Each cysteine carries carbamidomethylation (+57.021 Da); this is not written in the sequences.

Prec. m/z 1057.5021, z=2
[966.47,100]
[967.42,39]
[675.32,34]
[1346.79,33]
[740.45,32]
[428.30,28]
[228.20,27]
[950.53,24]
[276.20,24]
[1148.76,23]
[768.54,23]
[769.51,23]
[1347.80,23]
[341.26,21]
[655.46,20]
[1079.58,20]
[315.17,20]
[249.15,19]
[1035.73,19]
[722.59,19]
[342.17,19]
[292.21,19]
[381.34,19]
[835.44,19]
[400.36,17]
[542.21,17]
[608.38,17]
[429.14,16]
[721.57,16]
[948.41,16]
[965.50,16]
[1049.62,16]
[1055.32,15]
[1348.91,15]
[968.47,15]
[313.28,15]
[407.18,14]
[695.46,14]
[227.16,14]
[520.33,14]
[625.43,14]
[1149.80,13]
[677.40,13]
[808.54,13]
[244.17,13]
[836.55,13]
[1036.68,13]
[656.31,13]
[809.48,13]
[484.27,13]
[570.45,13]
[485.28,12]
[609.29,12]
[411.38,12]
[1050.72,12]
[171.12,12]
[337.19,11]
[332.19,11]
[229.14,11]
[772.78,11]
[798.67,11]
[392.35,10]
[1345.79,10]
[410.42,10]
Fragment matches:
171.12: b_2
228.20: b_3
292.21: y_2
313.28: a_4
341.26: b_4
407.18: y_3
410.42: a_5
520.33: y_4-H2O
625.43: y_5
655.46: b_7
740.45: y_6
768.54: b_8
966.47: y_8
967.42: y_8 13C
1035.73: b_11
1036.68: b_11 13C
1079.58: y_9
1148.76: b_12
1149.80: b_12 13C
1346.79: y_12
1347.80: y_12 13C
Peptide: GLGLPGCIPGLLPEN(deam)SMDCI
Reliability: 95%
Formula: C90H148N22O30S3 | Calculated monoisotopic mass: 2112.9894 Da | Intensity explained: 43% | Source protein: Histone chaperone ASF1B (ASF1B, Q9NVP2) | Residues: 183-202 | Taxon: Homo sapiens | Order not fixed by the main ion series: G1-L2, P5-C7, P9-L11, P13-E14, S16-M17, C19-I20

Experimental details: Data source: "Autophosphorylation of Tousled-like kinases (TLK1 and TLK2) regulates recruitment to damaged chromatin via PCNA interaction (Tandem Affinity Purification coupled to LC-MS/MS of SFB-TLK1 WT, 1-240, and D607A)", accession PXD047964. Source species: Homo sapiens. Experimental condition: strain: HEK293T; material: cells; treatment: tandem affinity purification with SFB-TLK1 bait; extract: streptavidin and S-protein affinity purified complexes. Digest: trypsin. Instrument: Orbitrap Fusion Lumos. Fragment tolerance: 0.5 m/z.